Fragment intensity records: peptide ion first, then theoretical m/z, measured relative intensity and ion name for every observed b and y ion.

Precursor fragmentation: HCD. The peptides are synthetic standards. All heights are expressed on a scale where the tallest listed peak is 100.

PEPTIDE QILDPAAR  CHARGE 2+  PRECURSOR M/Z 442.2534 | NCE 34
- 317.193|100 y3+
- 175.119|33 y1+
- 246.156|27 y2+
- 242.150|4 b2+

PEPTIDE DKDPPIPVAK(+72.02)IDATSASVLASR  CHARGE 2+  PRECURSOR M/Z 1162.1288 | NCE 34
- 1657.912|100 y16+
- 983.054|47 y19++
- 962.527|28 y10+
- 666.346|22 b6+
- 1461.791|19 y14+
- 1077.553|18 y11+
- 1190.638|16 y12+
- 1390.754|12 y13+
- 359.156|8 b3+
- 1868.049|8 y18+
- 456.209|7 b4+
- 829.460|7 y16++
- 891.489|6 y9+
- 175.119|6 y1+
- 1560.859|5 y15+
- 790.442|4 y8+
- 1770.996|4 y17+
- 1965.102|4 y19+
- 553.262|4 b5+
- 446.272|4 y4+
- 244.129|3 b2+
- 703.410|3 y7+
- 333.188|3 y3+
- 632.373|3 y6+
- 262.151|2 y2+
- 1133.620|2 b10+
- 862.467|2 b8+
- 934.528|2 y18++
- 767.412|1 b14++
- 933.504|1 b9+
- 545.341|1 y5+

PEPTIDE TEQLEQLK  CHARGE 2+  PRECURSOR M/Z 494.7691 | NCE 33
- 630.382|100 y5+
- 758.441|100 y6+
- 231.098|97 b2+
- 147.113|92 y1+
- 517.298|80 y4+
- 260.197|59 y2+
- 388.255|34 y3+
- 887.483|31 y7+
- 359.156|24 b3+
- 729.341|12 b6+
- 379.724|10 y6++
- 444.245|9 y7++
- 842.425|7 b7+
- 472.240|7 b4+

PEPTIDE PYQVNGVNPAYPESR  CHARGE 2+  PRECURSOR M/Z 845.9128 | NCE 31
- 488.246|100 y4+
- 488.250|100 b4+
- 389.182|88 b3+
- 1203.575|64 y11+
- 1203.579|64 b11+
- 819.400|47 y7+
- 933.442|40 y8+
- 261.123|36 b2+
- 1302.644|33 y12+
- 1089.532|32 y10+
- 175.119|27 y1+
- 262.151|22 y2+
- 1430.702|11 y13+
- 1032.511|10 y9+
- 602.291|8 y11++
- 602.293|8 b5+
- 758.383|8 b7+
- 651.310|8 y5+
- 659.315|8 b6+
- 872.426|5 b8+
- 1593.766|5 y14+
- 391.194|4 y3+
- 722.347|3 y6+
- 410.203|2 y7++
- 1040.516|1 b10+
- 969.479|1 b9+

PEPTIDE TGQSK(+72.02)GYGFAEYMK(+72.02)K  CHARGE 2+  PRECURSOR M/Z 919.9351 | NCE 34
- 1265.587|100 y10+
- 347.229|97 y2+
- 1045.502|78 y8+
- 846.882|76 b14++
- 147.113|76 y1+
- 641.333|59 y4+
- 770.375|48 y5+
- 287.135|46 b3+
- 841.412|34 y6+
- 478.269|33 y3+
- 1465.703|29 y11+
- 1208.566|28 y9+
- 1552.735|28 y12+
- 159.076|24 b2+
- 374.167|23 b4+

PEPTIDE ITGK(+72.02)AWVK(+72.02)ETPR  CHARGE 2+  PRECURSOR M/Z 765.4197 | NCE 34
- 1058.563|100 y8+
- 987.526|78 y7+
- 801.446|51 y6+
- 272.172|50 y2+
- 702.378|37 y5+
- 175.119|37 y1+
- 1315.700|37 y10+
- 373.219|15 y3+
- 502.262|14 y4+
- 215.139|13 b2+
- 729.393|9 b6+
- 1416.748|8 y11+
- 472.277|7 b4+
- 1258.668|7 b10+
- 1258.679|7 y9+
- 272.160|4 b3+